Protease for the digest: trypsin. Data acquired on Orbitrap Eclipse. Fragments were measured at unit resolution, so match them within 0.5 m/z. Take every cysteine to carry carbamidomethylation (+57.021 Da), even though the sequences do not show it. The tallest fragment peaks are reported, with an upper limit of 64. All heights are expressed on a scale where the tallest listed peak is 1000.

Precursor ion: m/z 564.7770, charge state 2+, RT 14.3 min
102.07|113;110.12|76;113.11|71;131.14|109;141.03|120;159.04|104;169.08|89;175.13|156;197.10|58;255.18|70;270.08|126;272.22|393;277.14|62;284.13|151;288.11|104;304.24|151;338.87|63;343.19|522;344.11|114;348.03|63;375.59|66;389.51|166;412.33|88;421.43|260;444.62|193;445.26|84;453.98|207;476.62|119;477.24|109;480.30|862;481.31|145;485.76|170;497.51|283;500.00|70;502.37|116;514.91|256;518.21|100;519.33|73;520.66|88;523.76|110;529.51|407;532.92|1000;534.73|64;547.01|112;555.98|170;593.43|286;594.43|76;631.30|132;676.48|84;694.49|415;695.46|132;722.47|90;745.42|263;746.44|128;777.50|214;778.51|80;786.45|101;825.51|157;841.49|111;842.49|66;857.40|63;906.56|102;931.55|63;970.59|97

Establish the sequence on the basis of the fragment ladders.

Converting the precursor at m/z 564.7770 (2+) to neutral mass gives 1127.539 Da.

y series, C-terminal residue first, counted from water plus a proton (19.018):
y1 175.13: +156.11 = R
y2 272.22: +97.09 = P
y3 343.19: +70.97 = A
y4 480.30: +137.11 = H
y5 593.43: +113.13 = L/I
y6 694.49: +101.06 = T
y7 841.49: +147.00 = possibly F, or M(+15.99)
y8 970.59: +129.10 = E
Step from the final y ion to the whole peptide (MH+): 157.96 = a gap that fits A + S, or G + T (order open)

b series | from N-terminus | start H+ (1.007):
b2 159.04: +158.03 = a gap that fits A + S, or G + T (order open)
b3 288.11: +129.07 = E
b(n) 786.45: +498.34 = unidentified residues
b(n) 857.40: +70.95 = A
Difference between MH+ less water and the last b ion: 253.14 = a gap that fits P + R (order open)

From these steps alone: [158.03 Da]E[147.00 Da]TLHAPR. L is written for L/I.

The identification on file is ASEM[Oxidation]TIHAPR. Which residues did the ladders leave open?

158.03: AS, 158.069 by calculation
147.00: M[Oxidation], 147.035 by calculation
Its calculated mass is 1127.539 Da, and the precursor gives 1127.539.

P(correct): 99%
Marked peaks:
mz,ion
110.12,immonium H
131.14,a2
141.03,b2-H2O
159.04,b2
175.13,y1
255.18,y2-NH3
270.08,b3-H2O
272.22,y2
288.11,b3
338.87,y6-H2O(2+)
343.19,y3
348.03,y6(2+)
421.43,y7(2+)
480.30,y4
481.31,y4 M+1
485.76,y8(2+)
518.21,b5-H2O
529.51,y9(2+)
555.98,p-H2O(2+)
593.43,y5
594.43,y5 M+1
631.30,b6-H2O
694.49,y6
695.46,y6 M+1
786.45,b7
841.49,y7
842.49,y7 M+1
857.40,b8
970.59,y8